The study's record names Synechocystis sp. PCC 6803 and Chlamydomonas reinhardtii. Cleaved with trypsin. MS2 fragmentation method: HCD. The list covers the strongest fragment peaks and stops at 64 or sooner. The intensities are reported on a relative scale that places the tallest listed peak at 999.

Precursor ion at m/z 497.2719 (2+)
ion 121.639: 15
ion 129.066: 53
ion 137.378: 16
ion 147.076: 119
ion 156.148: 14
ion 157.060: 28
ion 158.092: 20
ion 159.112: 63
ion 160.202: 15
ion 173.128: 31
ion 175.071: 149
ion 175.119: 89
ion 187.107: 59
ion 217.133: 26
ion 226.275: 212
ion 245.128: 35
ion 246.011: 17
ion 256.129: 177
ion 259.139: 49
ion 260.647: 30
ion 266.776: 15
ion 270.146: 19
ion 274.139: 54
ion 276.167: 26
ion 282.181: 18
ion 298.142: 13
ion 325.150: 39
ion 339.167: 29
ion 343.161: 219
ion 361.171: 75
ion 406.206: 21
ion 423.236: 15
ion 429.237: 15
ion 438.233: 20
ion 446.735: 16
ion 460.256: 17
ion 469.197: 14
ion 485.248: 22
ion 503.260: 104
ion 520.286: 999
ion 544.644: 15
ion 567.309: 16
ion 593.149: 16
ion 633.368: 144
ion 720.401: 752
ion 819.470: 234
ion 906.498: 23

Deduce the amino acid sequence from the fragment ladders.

The precursor, m/z 497.2719 with charge state 2+, has neutral mass 992.529 Da.

y series, read from the C-terminus, beginning at water plus a proton (19.018):
y1 175.119: +156.101 = R
y2 276.167: +101.048 = T
y3 423.236: +147.069 = F
y4 520.286: +97.050 = P
y5 633.368: +113.082 = L/I
y6 720.401: +87.033 = S
y7 819.470: +99.069 = V
y8 906.498: +87.028 = S
Taking the last y ion from MH+ leaves 87.04 = S

b ions, from the N-terminus, starting at a proton (1.007):
b2 175.071: +174.064 = tentatively S + S
b3 274.139: +99.068 = V
b4 361.171: +87.032 = S

Assigned peptide SSVSIPFTR, theoretical mass 992.529 Da. The mass differences alone cannot distinguish L from I.

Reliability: 99%
Annotation:
- 147.076: a2
- 157.060: b2-H2O
- 158.092: y1-NH3
- 159.112: int. SV-CO
- 175.071: b2
- 175.119: y1
- 187.107: int. SV
- 217.133: int. PF-CO
- 245.128: int. PF
- 256.129: b3-H2O
- 259.139: y2-NH3
- 260.647: y4++
- 274.139: b3
- 276.167: y2
- 343.161: b4-H2O
- 361.171: b4
- 406.206: y3-NH3
- 423.236: y3
- 503.260: y4-NH3
- 520.286: y4
- 633.368: y5
- 720.401: y6
- 819.470: y7
- 906.498: y8